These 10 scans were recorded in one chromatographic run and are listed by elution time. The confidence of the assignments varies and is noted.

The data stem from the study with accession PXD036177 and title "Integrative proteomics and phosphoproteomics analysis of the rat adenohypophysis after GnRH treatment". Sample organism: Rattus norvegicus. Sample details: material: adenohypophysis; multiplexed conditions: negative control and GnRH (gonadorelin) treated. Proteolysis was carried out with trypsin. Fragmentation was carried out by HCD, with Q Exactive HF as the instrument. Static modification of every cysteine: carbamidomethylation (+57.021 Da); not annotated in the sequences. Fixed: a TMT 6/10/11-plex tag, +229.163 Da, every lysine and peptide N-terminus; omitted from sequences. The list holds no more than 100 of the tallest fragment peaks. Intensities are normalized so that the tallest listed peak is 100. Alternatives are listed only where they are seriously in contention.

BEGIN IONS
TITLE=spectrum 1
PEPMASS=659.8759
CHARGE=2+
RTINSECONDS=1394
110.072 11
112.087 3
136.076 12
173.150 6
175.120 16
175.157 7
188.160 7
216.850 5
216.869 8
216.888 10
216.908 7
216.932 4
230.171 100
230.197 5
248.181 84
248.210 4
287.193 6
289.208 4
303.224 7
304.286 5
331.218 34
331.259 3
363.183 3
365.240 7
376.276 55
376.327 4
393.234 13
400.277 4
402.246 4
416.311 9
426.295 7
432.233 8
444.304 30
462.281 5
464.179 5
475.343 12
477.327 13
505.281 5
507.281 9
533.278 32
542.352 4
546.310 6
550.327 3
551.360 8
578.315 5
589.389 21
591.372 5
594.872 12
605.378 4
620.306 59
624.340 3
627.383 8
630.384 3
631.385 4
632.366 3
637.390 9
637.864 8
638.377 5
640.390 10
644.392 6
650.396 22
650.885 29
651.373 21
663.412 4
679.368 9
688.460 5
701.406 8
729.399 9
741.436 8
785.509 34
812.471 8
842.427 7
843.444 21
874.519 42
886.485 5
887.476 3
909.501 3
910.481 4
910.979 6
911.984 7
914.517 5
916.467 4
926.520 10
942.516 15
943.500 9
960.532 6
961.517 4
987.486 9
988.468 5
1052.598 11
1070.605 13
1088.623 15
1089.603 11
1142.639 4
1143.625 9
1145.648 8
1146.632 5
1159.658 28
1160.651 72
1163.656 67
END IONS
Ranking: {"YNATYTK": "probable, 90%"}
Intensity explained: 22%
Fragment annotation:
  136.076 immonium Y
  230.171 tag ion
  365.240 a1
  376.276 y1
  393.234 b1
  477.327 y2
  507.281 b2
  550.327 a3
  578.315 b3
  640.390 y3
  651.373 precursor-17^2
  679.368 b4
  741.436 y4
  812.471 y5
  842.427 b5
  909.501 y6-17
  926.520 y6

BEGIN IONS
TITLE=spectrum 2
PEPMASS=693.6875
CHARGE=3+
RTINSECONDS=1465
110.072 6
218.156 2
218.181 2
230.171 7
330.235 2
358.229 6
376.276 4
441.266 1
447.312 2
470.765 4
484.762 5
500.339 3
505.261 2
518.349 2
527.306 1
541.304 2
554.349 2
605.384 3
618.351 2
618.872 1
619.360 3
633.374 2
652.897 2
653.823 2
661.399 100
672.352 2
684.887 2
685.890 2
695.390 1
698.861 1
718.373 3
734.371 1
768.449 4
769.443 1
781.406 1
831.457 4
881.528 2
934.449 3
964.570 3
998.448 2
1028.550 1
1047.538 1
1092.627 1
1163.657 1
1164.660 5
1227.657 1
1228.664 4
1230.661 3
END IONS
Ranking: {"YSTHLHLAEDCM(ox)K": "probable, 90%"}
Intensity explained: 19%
Fragment annotation:
  110.072 immonium H
  230.171 tag ion
  376.276 y1
  484.762 b6^2
  541.304 b7^2
  672.352 precursor-64^3
  698.861 b10^2
  718.373 b4
  734.371 y4-64
  831.457 b5
  934.449 y6-64
  998.448 y6
  1047.538 y7-64
Probable co-eluting peptide: QM(ox)IYSAAK [z=2] - y2 447.312, b2 505.261, y3 518.349, y4 605.384, b3 618.351, y5 768.449, y6 881.528

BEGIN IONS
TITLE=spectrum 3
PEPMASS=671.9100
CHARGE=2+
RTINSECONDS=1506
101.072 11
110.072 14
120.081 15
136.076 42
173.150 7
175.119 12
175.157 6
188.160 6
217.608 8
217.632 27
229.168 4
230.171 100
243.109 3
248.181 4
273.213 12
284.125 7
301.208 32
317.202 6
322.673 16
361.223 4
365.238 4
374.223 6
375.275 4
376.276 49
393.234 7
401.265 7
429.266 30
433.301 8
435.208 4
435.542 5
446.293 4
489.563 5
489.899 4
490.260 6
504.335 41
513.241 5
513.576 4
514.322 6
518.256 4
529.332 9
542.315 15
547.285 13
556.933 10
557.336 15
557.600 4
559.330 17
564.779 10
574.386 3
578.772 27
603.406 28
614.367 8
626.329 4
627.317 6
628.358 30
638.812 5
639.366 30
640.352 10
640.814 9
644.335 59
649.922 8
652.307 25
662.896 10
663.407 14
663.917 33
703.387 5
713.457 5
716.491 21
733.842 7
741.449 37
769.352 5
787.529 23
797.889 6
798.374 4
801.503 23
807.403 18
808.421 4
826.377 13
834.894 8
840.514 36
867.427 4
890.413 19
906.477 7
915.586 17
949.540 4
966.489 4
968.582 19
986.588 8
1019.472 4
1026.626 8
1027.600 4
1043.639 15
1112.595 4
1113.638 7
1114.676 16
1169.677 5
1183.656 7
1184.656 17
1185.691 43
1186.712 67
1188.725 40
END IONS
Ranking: {"SGPAPGTLGK": "probable, 90%"}
Intensity explained: 17%
Fragment annotation:
  230.171 tag ion
  317.202 b1
  374.223 b2
  376.276 y1
  433.301 y2
  514.322 a4
  542.315 b4
  639.366 b5
  801.503 y6
  949.540 b9-18
Probable co-eluting peptide: AQQALVQK [z=2] - b2 429.266, y2 504.335, y3 603.406, b4 628.358, y4 716.491, b5 741.449, y5 787.529, b6 840.514, y6 915.586, y7 1043.639

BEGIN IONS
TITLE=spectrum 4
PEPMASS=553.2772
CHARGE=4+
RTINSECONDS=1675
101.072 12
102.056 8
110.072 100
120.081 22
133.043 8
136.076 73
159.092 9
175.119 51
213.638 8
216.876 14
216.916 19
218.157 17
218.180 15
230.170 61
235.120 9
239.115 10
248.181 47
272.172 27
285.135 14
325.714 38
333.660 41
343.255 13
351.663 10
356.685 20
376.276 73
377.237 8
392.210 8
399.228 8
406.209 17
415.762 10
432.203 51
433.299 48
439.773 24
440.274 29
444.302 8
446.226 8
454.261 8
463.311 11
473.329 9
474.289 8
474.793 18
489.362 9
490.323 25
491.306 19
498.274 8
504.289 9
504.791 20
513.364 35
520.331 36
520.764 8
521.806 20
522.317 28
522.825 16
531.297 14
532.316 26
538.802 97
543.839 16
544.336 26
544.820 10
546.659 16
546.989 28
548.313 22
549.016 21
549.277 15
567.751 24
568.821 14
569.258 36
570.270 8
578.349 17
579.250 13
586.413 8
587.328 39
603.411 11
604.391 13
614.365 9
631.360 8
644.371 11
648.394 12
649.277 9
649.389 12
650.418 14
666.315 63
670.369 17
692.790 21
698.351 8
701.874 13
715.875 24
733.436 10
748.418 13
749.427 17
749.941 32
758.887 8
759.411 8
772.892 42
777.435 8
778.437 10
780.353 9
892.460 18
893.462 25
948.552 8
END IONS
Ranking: {"FLISDRDPPCNPHCPR": "confident, 99%"}
Intensity explained: 36%
Fragment annotation:
  110.072 immonium H
  120.081 immonium F
  133.043 immonium C(cam)
  175.119 y1
  230.170 tag ion
  272.172 y2
  285.135 y4^2
  333.660 y5^2
  377.237 b1
  432.203 y3
  490.323 b2
  538.802 b7^2
  549.016 precursor-17^4
  567.751 y9^2
  569.258 y4
  587.328 b8^2
  603.411 b3
  666.315 y5
  715.875 b10^2
  772.892 b11^2
  780.353 y6
Probable co-eluting peptide: AVIHIDEQSGK [z=3] - y1 376.276, y2 433.299, b3 513.364, y3 520.331, b4 650.418, y5 777.435, y6 892.460

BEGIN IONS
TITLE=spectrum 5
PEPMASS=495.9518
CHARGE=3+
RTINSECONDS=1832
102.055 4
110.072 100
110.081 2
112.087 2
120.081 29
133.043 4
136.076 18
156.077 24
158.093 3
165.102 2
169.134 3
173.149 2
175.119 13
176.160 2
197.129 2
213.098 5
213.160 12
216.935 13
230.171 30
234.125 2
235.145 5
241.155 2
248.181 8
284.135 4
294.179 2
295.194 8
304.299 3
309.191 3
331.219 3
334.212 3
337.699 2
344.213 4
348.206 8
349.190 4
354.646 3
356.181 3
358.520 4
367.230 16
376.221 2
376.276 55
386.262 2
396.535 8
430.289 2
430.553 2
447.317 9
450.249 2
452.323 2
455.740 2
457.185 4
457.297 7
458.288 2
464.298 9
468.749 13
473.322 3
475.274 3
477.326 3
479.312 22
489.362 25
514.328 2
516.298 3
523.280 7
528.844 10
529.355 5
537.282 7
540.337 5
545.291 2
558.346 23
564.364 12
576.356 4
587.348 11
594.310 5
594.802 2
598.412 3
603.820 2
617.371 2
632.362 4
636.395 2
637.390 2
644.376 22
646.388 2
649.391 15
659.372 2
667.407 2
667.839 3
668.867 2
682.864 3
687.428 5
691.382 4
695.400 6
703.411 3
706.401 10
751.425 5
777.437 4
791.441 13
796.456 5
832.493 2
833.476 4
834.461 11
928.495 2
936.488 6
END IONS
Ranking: {"NITHFGPTTLR": "confident, 99%"}
Intensity explained: 36%
Fragment annotation:
  110.072 immonium H
  112.087 immonium R-17
  120.081 immonium F
  158.093 y1-17
  175.119 y1
  230.171 tag ion
  294.179 y5^2
  344.213 b1
  348.206 b4^2
  450.249 b6^2
  457.297 b2
  540.337 b3-18
  558.346 b3
  587.348 y5
  644.376 y6
  667.407 a4
  695.400 b4
  791.441 y7
  928.495 y8

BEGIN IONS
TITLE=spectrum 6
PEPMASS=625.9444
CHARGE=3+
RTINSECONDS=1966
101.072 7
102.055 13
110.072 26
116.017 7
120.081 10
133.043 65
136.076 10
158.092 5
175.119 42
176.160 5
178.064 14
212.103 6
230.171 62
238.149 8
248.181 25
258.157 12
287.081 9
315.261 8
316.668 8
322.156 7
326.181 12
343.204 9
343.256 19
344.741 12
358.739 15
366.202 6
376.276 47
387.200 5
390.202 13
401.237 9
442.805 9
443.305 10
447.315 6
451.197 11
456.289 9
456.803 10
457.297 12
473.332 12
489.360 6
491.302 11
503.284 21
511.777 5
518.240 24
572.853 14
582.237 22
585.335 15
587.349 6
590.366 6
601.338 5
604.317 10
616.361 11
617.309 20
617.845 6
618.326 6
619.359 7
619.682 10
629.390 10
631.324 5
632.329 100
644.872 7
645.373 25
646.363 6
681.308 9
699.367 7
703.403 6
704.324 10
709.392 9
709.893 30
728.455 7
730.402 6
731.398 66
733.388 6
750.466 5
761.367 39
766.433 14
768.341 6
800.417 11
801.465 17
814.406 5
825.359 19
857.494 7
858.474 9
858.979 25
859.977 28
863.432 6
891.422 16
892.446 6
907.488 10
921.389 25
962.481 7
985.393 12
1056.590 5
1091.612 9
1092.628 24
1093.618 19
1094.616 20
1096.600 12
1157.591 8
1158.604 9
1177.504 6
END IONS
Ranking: {"CIEVCCGSVMEM(ox)R": "confident, 98%"}
Intensity explained: 43%
Fragment annotation:
  102.055 immonium E
  133.043 immonium C(cam)
  158.092 y1-17
  175.119 y1
  230.171 tag ion
  258.157 y2-64
  322.156 y2
  387.200 y3-64
  390.202 b1
  451.197 y3
  503.284 b2
  518.240 y4-64
  582.237 y4
  617.309 y5-64
  632.329 b3
  681.308 y5
  703.403 a4
  731.398 b4
  761.367 y7-64
  768.341 y6
  825.359 y7
  863.432 a5
  891.422 b5
  921.389 y8-64
  985.393 y8
  1177.504 b8-18

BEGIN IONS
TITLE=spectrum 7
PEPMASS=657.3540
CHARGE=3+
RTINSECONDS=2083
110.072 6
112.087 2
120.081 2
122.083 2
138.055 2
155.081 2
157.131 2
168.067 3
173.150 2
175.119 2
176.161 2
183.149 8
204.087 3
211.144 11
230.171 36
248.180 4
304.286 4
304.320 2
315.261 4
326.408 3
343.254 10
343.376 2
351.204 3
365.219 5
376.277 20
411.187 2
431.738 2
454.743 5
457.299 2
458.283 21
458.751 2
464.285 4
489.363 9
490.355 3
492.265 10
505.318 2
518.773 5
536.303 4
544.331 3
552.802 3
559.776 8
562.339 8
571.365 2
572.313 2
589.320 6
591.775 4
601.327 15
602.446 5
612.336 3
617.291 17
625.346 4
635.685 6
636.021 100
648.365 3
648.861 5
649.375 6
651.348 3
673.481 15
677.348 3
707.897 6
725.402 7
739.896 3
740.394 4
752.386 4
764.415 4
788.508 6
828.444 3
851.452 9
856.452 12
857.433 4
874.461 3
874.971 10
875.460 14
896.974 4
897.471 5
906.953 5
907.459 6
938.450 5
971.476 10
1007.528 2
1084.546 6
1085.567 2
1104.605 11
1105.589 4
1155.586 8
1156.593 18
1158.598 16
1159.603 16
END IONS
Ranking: {"FDANM(ox)RSDDALLK": "probable, 90%"}
Intensity explained: 36%
Fragment annotation:
  112.087 immonium R-17
  120.081 immonium F
  230.171 tag ion
  376.277 y1
  489.363 y2
  492.265 b2
  591.775 b8^2
  602.446 y3
  636.021 precursor-64^3
  651.348 precursor-18^3
  673.481 y4
  677.348 b4
  707.897 y11-64^2
  739.896 y11^2
  740.394 y11^2+i
  788.508 y5
Probable co-eluting peptide: LDMYGEK [z=2] - b2 458.283, y2 505.318, y3 562.339, b3 589.320, y4 725.402, b4 752.386, b6 938.450, y6 971.476

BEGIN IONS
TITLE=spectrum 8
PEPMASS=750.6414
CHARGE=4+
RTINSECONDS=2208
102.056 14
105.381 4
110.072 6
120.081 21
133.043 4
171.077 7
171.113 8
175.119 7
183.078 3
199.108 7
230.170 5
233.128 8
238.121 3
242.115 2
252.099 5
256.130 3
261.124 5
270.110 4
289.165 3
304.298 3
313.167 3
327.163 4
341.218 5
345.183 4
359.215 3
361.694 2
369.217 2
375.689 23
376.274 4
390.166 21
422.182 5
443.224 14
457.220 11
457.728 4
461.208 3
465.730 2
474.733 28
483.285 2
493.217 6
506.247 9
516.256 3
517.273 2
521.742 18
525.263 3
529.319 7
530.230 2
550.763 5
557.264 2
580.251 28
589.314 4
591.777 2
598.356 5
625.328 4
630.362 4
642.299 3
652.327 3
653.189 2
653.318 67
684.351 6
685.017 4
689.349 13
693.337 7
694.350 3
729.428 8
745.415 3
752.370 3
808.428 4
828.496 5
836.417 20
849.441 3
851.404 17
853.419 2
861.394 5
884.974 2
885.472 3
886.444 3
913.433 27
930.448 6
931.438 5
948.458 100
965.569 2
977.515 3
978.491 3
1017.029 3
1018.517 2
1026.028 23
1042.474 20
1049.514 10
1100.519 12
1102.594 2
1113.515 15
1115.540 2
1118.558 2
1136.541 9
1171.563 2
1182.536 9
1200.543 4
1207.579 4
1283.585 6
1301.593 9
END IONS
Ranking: {"EAVCFIPGEGHTLQEHHVVLVEGGR": "confident, 99%"}
Intensity explained: 20%
Fragment annotation:
  102.056 immonium E
  110.072 immonium H
  120.081 immonium F
  133.043 immonium C(cam)
  175.119 y1
  230.170 tag ion
  289.165 y3
  359.215 b1
  483.285 y9^2
  517.273 y5
  529.319 b3
  630.362 y6
  684.351 y19^3
  689.349 b4
  729.428 y7
  808.428 a5
  828.496 y8
  836.417 b5
  965.569 y9
  977.515 y18^2
  1017.029 y19-18^2
  1026.028 y19^2
  1102.594 y10
Probable co-eluting peptide: EM(ox)FPYEASTPTGISASCR [z=3] - y3 422.182, y4 493.217, b2 506.247, y5 580.251, b3 653.318, y6 693.337, y8 851.404, b5 913.433, y9 948.458, b6 1042.474, y10 1049.514, b7 1113.515, y11 1136.541, b8 1200.543, y12 1207.579, b9 1301.593

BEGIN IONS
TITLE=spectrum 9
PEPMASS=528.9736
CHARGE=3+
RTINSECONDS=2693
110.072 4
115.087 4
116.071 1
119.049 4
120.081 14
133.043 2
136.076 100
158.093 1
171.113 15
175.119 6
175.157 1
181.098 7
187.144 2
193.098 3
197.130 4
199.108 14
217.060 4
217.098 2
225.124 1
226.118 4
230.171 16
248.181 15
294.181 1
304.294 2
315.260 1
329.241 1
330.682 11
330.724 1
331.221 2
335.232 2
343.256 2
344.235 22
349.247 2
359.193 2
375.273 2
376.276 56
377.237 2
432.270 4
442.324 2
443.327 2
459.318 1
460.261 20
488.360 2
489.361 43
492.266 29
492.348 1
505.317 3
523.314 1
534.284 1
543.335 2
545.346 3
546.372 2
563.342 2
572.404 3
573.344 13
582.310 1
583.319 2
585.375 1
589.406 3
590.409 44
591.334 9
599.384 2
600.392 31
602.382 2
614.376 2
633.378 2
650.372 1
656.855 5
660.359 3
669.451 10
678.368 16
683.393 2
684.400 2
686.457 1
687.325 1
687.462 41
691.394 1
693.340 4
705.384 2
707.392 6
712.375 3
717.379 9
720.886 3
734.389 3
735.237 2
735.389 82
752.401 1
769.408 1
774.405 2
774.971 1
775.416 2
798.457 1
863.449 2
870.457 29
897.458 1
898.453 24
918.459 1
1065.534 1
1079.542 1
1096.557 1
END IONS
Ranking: {"FDVSGYPTIK": "possible, 50%", "FDVSGYPTLK": "possible, 50%"}
These differ only by I and L, which have the same mass.
Fragment annotation (best match):
  120.081 immonium F
  136.076 immonium Y
  171.113 internal PT-28
  181.098 internal PT-18
  199.108 internal PT
  230.171 tag ion
  335.232 y4-18^2
  344.235 y4^2
  349.247 a1
  376.276 y1
  377.237 b1
  489.361 y2
  492.266 b2
  563.342 a3
  572.404 y3-18
  590.409 y3
  591.334 b3
  650.372 a4
  660.359 b4-18
  669.451 y4-18
  678.368 b4
  687.462 y4
  707.392 a5
  717.379 b5-18
  735.389 b5
  870.457 a6
  898.453 b6
  1096.557 b8

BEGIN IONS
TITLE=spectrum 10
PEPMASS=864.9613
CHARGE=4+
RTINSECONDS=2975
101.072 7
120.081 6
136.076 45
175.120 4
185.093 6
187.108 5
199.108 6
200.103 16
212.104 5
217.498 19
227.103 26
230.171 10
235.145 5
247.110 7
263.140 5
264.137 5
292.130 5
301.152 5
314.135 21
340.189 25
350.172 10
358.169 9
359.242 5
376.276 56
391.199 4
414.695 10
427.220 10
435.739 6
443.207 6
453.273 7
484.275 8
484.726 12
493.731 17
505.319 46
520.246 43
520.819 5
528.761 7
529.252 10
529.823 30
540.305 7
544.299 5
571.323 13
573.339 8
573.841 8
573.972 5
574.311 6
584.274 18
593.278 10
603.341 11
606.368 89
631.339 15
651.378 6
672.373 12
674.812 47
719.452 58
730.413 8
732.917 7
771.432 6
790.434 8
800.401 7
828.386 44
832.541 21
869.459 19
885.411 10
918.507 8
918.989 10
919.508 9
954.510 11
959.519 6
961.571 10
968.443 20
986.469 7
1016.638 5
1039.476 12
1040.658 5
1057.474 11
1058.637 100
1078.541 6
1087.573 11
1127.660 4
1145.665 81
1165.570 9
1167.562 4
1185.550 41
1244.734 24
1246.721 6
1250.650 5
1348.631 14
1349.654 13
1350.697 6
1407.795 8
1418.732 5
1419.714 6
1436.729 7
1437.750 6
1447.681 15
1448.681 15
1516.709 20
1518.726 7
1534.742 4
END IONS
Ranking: {"KDLSSPSQYDTGVALTGLSCFVTPDLAR": "probable, 90%"}
Intensity explained: 14%
Fragment annotation:
  101.072 immonium Q
  120.081 immonium F
  136.076 immonium Y
  175.120 y1
  230.171 tag ion
  359.242 y3
  571.323 y5
  651.378 b8^2
  672.373 y6
  732.917 b9^2
  771.432 y7
  790.434 b10^2
  869.459 b12^2
  918.507 y8
  918.989 b13^2
  919.508 y8+i
  954.510 b14^2
  1078.541 y9
  1165.570 y10
  1418.732 y13-18
  1419.714 y13-17
  1436.729 y13